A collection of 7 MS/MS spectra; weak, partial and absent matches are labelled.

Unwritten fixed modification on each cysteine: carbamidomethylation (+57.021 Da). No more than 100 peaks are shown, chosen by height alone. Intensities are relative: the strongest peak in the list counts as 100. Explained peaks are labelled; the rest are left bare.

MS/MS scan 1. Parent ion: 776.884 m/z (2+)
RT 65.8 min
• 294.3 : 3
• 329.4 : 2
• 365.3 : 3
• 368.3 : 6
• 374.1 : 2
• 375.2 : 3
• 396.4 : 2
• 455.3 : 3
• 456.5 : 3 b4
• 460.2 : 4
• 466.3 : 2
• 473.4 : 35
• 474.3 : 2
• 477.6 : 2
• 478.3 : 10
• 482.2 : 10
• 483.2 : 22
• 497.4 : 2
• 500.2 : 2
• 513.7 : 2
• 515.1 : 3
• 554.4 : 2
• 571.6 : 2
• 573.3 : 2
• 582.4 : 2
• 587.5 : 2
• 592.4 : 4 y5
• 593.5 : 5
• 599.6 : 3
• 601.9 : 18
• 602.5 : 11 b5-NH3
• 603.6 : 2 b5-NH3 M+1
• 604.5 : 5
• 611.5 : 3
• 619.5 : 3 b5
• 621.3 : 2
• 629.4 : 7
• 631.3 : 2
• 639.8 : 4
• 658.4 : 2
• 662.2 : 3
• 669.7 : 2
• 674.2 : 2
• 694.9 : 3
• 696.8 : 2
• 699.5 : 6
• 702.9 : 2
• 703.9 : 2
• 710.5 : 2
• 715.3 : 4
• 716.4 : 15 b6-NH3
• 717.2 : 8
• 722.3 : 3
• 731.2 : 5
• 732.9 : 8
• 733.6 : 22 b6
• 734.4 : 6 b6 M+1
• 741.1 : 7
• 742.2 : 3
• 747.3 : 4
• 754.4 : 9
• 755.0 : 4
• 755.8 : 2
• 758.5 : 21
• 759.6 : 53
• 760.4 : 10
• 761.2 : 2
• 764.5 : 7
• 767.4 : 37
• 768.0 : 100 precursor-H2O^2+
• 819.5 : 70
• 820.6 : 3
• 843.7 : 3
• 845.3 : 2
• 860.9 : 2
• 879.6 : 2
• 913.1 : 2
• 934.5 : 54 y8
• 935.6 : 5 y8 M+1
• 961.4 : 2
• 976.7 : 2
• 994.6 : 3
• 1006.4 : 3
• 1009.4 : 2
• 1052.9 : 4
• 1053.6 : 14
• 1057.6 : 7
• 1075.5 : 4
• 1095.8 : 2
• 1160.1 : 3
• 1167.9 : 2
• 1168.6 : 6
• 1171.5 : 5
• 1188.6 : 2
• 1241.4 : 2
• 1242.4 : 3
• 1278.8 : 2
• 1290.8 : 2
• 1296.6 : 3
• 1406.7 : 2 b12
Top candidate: LRGEYNDLQSETK (fairly high, 85%)
Intensity explained: 29%; Cleavages seen: 5 of 12; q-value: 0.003

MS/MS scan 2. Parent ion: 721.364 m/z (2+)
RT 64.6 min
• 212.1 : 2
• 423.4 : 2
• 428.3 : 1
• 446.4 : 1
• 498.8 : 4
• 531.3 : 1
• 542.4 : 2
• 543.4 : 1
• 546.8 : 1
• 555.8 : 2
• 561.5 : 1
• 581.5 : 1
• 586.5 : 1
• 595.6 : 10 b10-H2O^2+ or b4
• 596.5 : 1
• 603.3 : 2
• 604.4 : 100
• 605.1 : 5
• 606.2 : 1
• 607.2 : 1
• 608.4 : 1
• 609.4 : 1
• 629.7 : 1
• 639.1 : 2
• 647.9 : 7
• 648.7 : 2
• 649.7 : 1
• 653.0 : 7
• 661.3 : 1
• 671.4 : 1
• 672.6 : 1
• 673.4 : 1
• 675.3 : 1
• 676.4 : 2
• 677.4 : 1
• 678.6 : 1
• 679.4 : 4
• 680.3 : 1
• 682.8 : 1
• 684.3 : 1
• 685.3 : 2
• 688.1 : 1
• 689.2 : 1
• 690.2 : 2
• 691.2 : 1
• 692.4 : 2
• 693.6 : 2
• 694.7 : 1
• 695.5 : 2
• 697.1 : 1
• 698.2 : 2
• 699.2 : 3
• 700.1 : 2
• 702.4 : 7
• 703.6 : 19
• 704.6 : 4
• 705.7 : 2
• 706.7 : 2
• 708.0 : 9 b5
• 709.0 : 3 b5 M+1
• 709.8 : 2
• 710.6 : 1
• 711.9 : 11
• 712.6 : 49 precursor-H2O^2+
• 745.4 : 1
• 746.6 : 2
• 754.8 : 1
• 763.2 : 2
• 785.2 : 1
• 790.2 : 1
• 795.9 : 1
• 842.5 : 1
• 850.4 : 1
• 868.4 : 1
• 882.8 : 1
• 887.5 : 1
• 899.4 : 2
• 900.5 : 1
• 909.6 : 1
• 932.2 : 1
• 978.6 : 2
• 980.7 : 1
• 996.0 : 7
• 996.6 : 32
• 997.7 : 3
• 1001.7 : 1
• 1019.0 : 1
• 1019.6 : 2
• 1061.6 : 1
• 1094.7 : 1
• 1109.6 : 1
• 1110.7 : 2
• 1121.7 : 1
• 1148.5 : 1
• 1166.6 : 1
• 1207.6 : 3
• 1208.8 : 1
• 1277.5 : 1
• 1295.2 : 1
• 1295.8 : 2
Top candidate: RWDHISNAVESK (medium, 65%)

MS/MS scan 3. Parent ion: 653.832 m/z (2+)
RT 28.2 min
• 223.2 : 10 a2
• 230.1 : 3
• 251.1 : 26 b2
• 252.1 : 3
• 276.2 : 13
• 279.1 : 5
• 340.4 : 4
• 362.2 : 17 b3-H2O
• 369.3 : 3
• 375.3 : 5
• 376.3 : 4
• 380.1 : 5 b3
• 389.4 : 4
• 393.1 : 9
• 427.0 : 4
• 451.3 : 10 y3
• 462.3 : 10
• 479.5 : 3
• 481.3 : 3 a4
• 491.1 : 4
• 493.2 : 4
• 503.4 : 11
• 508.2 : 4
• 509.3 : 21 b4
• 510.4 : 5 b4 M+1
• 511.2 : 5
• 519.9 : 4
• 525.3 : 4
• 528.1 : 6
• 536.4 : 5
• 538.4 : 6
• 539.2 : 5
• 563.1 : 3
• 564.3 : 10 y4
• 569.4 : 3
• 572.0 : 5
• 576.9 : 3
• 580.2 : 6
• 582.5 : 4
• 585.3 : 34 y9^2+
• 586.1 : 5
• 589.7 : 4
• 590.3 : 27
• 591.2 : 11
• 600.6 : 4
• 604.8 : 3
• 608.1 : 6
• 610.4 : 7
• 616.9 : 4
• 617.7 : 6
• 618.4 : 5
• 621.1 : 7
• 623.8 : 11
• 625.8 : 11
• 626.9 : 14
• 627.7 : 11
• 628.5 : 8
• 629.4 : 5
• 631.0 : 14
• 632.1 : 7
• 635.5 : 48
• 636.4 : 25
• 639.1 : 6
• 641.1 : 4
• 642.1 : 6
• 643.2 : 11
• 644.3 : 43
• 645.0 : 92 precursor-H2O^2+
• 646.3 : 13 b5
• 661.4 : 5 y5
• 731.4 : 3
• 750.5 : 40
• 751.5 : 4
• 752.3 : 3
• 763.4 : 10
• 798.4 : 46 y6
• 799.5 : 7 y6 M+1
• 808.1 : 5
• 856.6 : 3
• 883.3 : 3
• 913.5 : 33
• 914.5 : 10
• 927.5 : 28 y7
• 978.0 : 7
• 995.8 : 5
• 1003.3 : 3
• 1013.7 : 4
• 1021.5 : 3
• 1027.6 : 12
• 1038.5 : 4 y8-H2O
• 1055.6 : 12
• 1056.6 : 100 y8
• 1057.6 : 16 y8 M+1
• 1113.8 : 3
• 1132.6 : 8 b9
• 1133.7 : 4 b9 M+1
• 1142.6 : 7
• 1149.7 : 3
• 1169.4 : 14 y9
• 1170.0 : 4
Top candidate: HLEEHPLFER (high, 99%)
Intensity explained: 43%; Cleavages seen: 8 of 9; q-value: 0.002

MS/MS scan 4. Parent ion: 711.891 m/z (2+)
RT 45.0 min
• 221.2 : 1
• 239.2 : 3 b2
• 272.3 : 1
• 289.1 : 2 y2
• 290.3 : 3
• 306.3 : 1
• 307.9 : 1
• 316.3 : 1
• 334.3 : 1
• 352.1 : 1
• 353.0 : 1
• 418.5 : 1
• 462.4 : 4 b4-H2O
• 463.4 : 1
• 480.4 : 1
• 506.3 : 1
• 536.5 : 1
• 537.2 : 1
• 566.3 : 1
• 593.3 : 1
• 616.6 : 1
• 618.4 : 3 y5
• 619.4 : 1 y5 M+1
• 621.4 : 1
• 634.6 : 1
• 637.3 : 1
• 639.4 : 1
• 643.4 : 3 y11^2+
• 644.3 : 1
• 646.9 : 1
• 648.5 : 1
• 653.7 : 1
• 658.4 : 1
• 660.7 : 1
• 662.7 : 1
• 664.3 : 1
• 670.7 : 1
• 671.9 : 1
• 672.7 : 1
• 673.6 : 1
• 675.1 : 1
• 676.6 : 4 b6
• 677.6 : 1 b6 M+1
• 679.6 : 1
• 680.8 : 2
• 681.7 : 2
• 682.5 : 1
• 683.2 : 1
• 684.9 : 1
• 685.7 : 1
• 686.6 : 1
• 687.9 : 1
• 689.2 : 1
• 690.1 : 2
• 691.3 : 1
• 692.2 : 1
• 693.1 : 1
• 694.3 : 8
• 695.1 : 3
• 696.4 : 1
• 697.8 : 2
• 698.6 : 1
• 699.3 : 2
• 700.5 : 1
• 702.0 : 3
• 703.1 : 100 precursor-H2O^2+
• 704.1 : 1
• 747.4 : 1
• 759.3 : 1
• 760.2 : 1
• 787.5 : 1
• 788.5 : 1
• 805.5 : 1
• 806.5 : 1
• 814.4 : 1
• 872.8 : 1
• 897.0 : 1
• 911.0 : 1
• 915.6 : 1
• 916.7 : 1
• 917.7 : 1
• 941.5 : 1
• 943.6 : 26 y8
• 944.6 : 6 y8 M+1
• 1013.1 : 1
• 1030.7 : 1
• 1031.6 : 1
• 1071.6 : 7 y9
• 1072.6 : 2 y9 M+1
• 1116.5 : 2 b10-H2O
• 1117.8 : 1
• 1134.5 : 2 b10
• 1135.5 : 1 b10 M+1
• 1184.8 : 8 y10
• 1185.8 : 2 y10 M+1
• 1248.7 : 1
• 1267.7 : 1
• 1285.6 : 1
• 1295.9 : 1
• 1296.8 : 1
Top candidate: HTIKPVESIENR (high, 99%)
Intensity explained: 71%; Cleavages seen: 7 of 11; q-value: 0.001

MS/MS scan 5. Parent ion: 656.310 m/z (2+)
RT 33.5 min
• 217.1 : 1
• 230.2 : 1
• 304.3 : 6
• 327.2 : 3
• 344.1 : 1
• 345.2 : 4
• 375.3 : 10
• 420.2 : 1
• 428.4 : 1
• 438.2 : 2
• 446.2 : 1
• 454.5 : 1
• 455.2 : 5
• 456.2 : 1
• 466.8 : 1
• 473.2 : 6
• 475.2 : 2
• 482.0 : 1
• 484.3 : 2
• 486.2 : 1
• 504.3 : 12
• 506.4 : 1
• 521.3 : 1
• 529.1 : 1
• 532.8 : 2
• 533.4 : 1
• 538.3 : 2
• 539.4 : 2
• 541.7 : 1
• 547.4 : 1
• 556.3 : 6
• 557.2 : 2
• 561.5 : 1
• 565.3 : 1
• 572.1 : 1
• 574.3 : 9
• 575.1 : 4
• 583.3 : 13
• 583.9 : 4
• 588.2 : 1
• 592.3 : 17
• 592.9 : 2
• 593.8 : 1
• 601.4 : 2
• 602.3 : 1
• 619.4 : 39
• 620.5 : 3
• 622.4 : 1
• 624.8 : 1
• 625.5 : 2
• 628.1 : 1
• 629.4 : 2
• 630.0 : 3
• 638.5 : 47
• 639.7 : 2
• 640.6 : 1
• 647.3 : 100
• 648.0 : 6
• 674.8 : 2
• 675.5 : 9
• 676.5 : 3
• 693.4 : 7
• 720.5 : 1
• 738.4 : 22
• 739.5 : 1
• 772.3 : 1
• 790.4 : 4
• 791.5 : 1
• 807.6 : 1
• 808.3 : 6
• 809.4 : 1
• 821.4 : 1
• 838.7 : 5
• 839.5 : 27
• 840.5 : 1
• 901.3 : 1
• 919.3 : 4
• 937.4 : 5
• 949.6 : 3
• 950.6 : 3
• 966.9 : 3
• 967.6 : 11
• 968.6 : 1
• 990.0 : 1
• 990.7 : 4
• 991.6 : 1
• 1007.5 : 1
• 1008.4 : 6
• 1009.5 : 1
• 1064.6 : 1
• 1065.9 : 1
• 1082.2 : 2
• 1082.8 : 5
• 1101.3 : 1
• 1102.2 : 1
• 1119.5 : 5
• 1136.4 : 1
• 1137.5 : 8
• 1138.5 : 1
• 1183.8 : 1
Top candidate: no peptide assigned

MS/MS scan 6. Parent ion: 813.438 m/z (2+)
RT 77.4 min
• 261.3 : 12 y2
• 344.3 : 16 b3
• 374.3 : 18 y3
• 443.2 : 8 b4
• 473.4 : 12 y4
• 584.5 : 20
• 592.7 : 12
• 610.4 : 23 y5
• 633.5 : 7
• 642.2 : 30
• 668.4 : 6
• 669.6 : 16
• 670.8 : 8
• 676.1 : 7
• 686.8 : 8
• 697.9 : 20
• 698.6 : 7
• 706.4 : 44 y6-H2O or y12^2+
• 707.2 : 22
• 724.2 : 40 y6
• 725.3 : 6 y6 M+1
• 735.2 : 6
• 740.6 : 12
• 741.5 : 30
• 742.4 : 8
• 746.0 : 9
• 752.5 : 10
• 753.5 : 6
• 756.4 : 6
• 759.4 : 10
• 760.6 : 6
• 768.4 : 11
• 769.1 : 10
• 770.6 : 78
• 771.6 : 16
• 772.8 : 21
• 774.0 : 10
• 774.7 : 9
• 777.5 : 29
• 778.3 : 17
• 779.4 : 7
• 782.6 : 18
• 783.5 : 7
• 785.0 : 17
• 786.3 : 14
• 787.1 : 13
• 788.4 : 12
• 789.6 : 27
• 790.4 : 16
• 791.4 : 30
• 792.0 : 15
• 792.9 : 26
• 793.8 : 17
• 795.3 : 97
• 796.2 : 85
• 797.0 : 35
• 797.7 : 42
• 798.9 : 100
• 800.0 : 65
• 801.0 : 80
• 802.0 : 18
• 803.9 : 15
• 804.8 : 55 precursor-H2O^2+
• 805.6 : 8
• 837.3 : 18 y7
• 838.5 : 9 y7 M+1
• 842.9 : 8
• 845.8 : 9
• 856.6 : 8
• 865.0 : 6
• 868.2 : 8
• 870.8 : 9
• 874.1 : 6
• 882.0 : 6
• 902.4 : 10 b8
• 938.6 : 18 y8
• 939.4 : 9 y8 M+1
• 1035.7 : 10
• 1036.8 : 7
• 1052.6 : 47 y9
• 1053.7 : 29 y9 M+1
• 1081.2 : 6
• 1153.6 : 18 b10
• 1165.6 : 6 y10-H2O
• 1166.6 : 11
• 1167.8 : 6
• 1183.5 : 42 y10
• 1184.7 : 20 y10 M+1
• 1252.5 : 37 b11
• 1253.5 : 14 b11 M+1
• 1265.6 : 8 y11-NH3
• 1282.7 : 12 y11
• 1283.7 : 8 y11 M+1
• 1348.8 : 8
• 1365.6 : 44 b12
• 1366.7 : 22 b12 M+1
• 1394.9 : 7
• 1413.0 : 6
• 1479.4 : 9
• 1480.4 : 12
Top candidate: TIEVMNTLNHVINK (high, 99%)
Intensity explained: 31%; Cleavages seen: 10 of 13; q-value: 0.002

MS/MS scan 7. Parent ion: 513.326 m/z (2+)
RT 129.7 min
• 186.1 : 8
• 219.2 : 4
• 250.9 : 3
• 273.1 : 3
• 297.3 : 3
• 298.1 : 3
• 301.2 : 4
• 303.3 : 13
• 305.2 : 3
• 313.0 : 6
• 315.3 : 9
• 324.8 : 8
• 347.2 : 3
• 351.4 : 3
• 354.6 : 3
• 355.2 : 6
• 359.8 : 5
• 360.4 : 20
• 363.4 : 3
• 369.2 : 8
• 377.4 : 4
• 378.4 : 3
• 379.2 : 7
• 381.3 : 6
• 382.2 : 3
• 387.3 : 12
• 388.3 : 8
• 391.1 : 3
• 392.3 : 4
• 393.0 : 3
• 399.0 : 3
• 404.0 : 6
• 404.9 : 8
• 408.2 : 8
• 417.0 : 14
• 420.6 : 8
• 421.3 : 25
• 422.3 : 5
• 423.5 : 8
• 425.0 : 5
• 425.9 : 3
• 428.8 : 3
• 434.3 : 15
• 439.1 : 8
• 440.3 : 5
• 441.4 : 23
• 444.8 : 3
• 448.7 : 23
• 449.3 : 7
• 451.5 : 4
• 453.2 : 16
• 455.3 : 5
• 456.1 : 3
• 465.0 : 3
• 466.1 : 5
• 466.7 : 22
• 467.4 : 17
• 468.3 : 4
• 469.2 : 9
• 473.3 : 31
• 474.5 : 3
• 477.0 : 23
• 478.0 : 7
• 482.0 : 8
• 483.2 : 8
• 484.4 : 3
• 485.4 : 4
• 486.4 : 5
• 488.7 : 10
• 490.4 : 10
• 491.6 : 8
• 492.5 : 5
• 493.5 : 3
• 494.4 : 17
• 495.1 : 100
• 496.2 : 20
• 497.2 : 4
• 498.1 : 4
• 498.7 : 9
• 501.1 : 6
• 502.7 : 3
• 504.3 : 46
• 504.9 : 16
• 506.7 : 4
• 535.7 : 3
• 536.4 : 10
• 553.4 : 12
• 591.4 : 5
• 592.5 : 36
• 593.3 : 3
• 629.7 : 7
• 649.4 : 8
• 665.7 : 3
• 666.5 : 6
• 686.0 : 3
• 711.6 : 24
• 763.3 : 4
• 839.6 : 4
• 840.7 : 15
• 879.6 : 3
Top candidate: none found

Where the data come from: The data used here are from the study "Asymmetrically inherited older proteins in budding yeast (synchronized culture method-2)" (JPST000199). The sample was taken from Saccharomyces cerevisiae. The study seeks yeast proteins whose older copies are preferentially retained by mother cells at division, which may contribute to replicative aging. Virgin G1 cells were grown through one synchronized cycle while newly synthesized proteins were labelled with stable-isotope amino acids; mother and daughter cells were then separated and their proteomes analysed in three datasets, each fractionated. The proteins had been digested by trypsin. Data were collected on LTQ Orbitrap. Fragment masses are of low resolution, good to about 0.5 m/z.